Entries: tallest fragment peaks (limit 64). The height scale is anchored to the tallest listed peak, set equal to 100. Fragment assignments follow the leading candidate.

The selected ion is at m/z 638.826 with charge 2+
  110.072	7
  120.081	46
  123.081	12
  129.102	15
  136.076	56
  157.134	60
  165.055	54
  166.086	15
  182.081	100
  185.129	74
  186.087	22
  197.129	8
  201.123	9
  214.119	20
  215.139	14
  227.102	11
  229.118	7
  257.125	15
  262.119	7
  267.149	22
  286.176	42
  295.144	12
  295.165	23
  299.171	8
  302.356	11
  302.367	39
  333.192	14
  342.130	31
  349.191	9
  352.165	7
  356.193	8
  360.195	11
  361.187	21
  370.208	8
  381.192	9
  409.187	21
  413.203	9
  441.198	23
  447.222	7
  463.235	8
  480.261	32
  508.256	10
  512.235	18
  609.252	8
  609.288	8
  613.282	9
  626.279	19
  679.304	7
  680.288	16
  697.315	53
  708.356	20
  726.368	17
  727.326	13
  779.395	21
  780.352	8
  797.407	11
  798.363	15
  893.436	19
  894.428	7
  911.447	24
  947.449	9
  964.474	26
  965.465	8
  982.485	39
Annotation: 182.08 = y1 | 295.17 = y2 | 894.43 = y8 | 185.13 = b2 | 286.18 = b3 | 726.37 = b7 | 797.41 = b8 | 911.45 = b9 | 982.49 = b10 | 609.29 = b6-H2O | 708.36 = b7-H2O | 779.40 = b8-H2O | 893.44 = b9-H2O | 964.47 = b10-H2O | 965.47 = b10-NH3 | 157.13 = a2 | 186.09 = int(AN) | 197.13 = int(LT-H2O) | 215.14 = int(LT) | 227.10 = int(PE) | 257.13 = int(ANA) | 299.17 = int(NAI) | 342.13 = int(PED) | 356.19 = int(VANA) | 370.21 = int(ANAI) | 441.20 = int(PEDV) | 512.24 = int(PEDVA) | 626.28 = int(PEDVAN) | 136.08 = immonium Y
Proposed peptide: ALTPEDVANAIY
How sure: 99%
Elemental formula: C57H89N13O20
Theoretical neutral mass: 1275.6347 Da
Matched intensity: 57%
Measured neutral mass: 1275.637 Da
Specificity: one end was not made by the enzyme
Order not fixed by the main ion series: A1-L2, E5-V7

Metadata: The specimen is from Legionella pneumophila. Enzyme: trypsin. Instrument = Q Exactive; fragmentation = HCD.